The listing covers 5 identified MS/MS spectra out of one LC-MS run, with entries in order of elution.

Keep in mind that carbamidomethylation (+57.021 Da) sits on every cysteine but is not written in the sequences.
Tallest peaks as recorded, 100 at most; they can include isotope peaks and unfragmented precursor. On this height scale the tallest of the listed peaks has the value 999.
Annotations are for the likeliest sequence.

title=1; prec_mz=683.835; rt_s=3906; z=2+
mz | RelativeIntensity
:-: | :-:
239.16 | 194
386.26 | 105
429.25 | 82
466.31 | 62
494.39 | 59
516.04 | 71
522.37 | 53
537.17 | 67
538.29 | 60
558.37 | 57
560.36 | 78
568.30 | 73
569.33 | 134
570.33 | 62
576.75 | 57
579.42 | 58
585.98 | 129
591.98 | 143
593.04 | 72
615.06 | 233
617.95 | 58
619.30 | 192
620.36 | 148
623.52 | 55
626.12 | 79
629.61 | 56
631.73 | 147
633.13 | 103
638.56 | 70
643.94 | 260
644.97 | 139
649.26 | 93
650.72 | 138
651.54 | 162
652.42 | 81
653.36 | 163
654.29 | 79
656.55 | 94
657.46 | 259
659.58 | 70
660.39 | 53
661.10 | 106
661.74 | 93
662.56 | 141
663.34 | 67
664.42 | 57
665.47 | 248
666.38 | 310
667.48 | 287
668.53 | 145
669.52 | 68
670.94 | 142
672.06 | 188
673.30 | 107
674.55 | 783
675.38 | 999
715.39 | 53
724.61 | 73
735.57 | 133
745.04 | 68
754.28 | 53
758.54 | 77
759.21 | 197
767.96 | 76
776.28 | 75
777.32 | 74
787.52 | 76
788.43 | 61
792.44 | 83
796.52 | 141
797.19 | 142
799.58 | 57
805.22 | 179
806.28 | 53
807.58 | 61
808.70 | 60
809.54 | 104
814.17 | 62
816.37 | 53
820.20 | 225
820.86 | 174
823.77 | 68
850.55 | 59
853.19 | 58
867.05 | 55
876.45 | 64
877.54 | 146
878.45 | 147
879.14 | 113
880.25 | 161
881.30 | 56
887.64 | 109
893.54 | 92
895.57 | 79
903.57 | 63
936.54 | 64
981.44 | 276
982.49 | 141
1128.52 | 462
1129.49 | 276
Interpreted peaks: 494.39 (y4), 809.54 (y7 +EGE), 880.25 (y8 +A), 981.44 (y9 +T), 1128.52 (y10 +F), 239.16 (b2 +TH), 386.26 (b3 +F), 558.37 (b5 +TA), 674.55 (p-H2O²⁺), 881.30 (y8 iso1), 982.49 (y9 iso1), 1129.49 (y10 iso1)
Possible peptides:
* THFTAEGEVTFK: secure, 99%

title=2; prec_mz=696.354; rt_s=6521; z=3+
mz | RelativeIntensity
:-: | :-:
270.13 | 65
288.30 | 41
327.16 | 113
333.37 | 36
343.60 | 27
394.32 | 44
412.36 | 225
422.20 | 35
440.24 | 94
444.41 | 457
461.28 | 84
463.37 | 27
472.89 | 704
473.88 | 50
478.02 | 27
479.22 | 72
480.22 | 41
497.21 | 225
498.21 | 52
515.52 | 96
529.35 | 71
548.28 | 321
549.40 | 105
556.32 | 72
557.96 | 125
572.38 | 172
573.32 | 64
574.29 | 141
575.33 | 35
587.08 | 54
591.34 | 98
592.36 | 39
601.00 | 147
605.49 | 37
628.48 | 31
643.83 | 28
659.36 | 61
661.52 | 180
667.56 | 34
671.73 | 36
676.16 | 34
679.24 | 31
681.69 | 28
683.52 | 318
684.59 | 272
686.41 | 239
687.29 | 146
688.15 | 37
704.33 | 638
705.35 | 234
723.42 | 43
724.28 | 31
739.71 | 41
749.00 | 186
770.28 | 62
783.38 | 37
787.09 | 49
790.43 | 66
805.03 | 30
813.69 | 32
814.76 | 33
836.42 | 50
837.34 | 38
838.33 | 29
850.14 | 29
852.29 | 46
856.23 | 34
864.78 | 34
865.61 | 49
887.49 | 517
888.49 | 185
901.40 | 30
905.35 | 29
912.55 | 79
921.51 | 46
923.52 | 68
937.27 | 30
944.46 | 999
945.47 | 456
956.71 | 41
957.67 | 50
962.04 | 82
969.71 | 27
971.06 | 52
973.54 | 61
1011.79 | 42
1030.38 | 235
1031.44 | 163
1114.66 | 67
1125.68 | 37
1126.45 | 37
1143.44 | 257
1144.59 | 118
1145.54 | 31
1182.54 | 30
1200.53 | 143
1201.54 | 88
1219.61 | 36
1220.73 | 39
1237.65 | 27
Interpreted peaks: 461.28 (y4), 548.28 (y5 +S), 661.52 (y6 +I), 790.43 (y7 +E), 887.49 (y8 +P), 444.41 (y8²⁺), 944.46 (y9 +G), 472.89 (y9²⁺), 529.35 (y10²⁺ +I), 1114.66 (y11 +G), 557.96 (y11²⁺), 643.83 (y13²⁺ +GD), 749.00 (y15²⁺ +IP), 591.34 (b5), 704.33 (b6 +I), 973.54 (b9 +PGD), 1030.38 (b10 +G), 515.52 (b10²⁺), 1143.44 (b11 +I), 572.38 (b11²⁺), 1200.53 (b12 +G), 601.00 (b12²⁺), 683.52 (y14-H2O²⁺), 574.29 (b5-NH3), 783.38 (b7-H2O), 1182.54 (b12-H2O), 962.04 (b19-H2O²⁺), 549.40 (y5 iso1), 575.33 (b5-NH3 iso1), 592.36 (b5 iso1), 705.35 (b6 iso1), 888.49 (y8 iso1), 945.47 (y9 iso1), 1031.44 (b10 iso1), 1144.59 (b11 iso1), 1201.54 (b12 iso1)
Possible peptides:
* QMVTMIPGDGIGPEISQSVK: secure, 99%

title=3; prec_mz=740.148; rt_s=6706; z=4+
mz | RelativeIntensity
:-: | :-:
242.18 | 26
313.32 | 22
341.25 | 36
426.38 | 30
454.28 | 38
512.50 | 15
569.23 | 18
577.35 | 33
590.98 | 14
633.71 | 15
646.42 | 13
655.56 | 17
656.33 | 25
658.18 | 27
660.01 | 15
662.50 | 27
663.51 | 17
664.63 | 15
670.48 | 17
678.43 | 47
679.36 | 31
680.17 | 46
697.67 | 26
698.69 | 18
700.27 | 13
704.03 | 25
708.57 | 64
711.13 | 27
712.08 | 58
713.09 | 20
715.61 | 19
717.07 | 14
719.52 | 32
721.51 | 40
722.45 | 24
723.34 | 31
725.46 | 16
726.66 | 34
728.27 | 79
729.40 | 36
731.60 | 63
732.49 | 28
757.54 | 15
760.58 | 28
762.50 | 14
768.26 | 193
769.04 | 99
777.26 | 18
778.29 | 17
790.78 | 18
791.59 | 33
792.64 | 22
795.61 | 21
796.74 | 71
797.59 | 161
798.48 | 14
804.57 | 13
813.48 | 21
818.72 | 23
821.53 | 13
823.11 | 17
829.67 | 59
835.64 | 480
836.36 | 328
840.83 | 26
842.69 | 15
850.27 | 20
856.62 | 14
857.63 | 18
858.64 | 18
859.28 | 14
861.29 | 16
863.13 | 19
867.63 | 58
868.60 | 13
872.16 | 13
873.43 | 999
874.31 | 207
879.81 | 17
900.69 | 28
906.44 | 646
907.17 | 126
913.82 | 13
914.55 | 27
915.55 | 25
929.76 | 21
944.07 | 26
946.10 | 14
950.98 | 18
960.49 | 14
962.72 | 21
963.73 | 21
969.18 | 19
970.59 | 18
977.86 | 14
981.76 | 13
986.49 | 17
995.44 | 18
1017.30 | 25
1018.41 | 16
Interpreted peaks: 678.43 (y6), 791.59 (y7 +L), 835.64 (y24³⁺), 873.43 (y25³⁺ +L), 906.44 (y26³⁺ +V), 341.25 (b4), 454.28 (b5 +L), 656.33 (b7 +DS), 662.50 (b14²⁺), 712.08 (b15²⁺ +V), 768.26 (y22³⁺ or y14²⁺), 792.64 (y7 iso1)
Possible peptides:
* AGIVLDSGDSVTHAVPIYEGNALPHAILK: secure, 99%

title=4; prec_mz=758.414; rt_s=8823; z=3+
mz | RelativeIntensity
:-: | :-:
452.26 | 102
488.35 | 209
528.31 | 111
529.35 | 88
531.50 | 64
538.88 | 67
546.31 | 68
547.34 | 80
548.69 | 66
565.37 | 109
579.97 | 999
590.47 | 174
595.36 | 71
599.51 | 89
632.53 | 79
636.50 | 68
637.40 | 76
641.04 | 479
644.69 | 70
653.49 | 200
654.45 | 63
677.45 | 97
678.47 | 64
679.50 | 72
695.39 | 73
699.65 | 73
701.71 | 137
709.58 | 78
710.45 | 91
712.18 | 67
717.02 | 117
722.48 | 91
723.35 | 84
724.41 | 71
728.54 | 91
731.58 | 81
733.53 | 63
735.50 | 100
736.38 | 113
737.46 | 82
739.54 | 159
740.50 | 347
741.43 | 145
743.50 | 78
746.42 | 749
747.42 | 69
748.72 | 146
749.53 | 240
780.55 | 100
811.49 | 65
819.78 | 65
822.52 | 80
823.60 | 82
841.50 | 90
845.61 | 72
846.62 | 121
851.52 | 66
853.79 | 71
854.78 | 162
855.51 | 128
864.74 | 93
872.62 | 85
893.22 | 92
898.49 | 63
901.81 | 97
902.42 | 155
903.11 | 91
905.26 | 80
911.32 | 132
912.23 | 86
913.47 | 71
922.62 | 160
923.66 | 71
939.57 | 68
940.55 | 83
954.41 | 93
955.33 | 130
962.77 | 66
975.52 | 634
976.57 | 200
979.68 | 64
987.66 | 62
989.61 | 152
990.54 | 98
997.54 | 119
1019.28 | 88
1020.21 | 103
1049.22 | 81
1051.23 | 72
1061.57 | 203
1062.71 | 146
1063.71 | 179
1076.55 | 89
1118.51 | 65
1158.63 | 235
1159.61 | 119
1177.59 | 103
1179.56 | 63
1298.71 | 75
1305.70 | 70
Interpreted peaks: 452.26 (y4), 565.37 (y5 +L), 636.50 (y6 +A), 749.53 (y7 +I), 975.52 (y9 +PE), 1076.55 (y10 +T), 1177.59 (y11 +T), 864.74 (y17²⁺), 546.31 (b6), 898.49 (b10), 997.54 (b11 +V), 599.51 (b13²⁺ +VT), 1298.71 (b14 +T), 955.33 (b20²⁺), 547.34 (y5-H2O), 528.31 (b6-H2O), 641.04 (b14-H2O²⁺), 976.57 (y9 iso1)
Possible peptides:
* GIGNGFPLAAVVTTPEIALSM[+15.9949]AK: probable, 90%

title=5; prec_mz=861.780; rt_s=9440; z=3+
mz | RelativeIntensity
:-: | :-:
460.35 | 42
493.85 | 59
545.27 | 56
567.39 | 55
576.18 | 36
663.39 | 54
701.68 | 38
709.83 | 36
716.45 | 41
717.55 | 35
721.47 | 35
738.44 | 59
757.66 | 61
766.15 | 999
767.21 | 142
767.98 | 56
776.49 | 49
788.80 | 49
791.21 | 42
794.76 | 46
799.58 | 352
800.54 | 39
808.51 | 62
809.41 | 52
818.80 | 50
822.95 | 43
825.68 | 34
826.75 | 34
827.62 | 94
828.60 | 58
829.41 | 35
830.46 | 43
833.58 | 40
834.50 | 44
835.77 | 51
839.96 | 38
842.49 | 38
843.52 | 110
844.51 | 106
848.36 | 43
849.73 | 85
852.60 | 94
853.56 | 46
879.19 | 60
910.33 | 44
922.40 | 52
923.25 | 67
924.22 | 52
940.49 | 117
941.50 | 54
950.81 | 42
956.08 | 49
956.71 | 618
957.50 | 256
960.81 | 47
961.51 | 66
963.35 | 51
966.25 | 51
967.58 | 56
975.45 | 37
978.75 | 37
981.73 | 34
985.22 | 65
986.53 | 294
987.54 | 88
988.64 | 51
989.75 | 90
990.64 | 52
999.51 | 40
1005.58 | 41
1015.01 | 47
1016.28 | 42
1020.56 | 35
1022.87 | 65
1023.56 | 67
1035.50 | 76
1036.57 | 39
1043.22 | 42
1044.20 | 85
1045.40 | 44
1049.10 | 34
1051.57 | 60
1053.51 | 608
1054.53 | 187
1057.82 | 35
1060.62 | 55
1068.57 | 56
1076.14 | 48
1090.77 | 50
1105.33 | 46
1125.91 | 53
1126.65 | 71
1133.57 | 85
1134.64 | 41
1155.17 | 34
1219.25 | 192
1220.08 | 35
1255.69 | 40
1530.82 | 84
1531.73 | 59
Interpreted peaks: 663.39 (y5), 776.49 (y6 +L), 986.53 (y8 +PL), 1133.57 (y9 +F), 1530.82 (y12 +PWN), 766.15 (y12²⁺), 1051.57 (y17²⁺), 940.49 (b9), 1053.51 (b10 +I), 799.58 (b14²⁺), 1219.25 (b21²⁺), 922.40 (b9-H2O), 1035.50 (b10-H2O), 941.50 (b9 iso1), 987.54 (y8 iso1), 1054.53 (b10 iso1), 1134.64 (y9 iso1), 1531.73 (y12 iso1)
Possible peptides:
* EPVGVCGQIIPWNFPLLMQAWK: probable, 90%

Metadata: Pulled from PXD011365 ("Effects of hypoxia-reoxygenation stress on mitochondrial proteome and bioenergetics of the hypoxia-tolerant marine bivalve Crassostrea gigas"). Sample source (organism): Magallana gigas. Conditions of this sample: material: gill mitochondria; extract: phosphoprotein-enriched mitochondrial proteins. Proteins were cut into peptides with trypsin. Peptides were fragmented with CID. Fragment m/z values are accurate only to about 0.5.